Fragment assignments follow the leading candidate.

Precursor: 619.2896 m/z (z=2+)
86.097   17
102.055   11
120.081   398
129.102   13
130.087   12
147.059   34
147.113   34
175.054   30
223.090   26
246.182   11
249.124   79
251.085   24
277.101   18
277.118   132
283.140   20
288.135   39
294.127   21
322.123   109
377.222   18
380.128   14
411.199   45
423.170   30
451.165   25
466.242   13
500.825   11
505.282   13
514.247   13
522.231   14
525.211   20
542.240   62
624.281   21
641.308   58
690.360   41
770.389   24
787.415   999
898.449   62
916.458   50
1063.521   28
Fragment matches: 102.055 is imm. E, 120.081 is imm. F, 129.102 is y1-H2O, 130.087 is y1-NH3, 147.059 is a2, 147.113 is y1, 175.054 is b2, 223.090 is int. CF-CO, 246.182 is y2, 249.124 is int. FE-CO, 251.085 is int. CF, 277.118 is int. FE, 283.140 is int. PAN, 294.127 is a3, 322.123 is b3, 377.222 is y3, 380.128 is int. CFE, 411.199 is int. PANQ, 423.170 is a4, 451.165 is b4, 505.282 is y4, 542.240 is int. PANQM, 641.308 is int. PANQMV, 690.360 is y6, 770.389 is y7-NH3, 787.415 is y7, 898.449 is y8-H2O, 916.458 is y8, 1063.521 is y9
Hits:
1) ACFEPANQMVK (confidence 99%)
Molecular formula: C53H84N14O16S2
Monoisotopic mass: 1236.5631 Da
Bonds covered: 8 of 10
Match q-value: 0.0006
Neutral mass: 1236.565 Da
Order not fixed by the main ion series: A1-C2, A6-N7

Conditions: Derived from Homo sapiens. Conditions of this sample: material: ovarian tumor tissue; clinical group: high-grade serous ovarian carcinoma; extract: MHC class I immunoprecipitated peptides (W6/32). Undigested sample; no protease applied. The spectra were recorded on Q Exactive HF.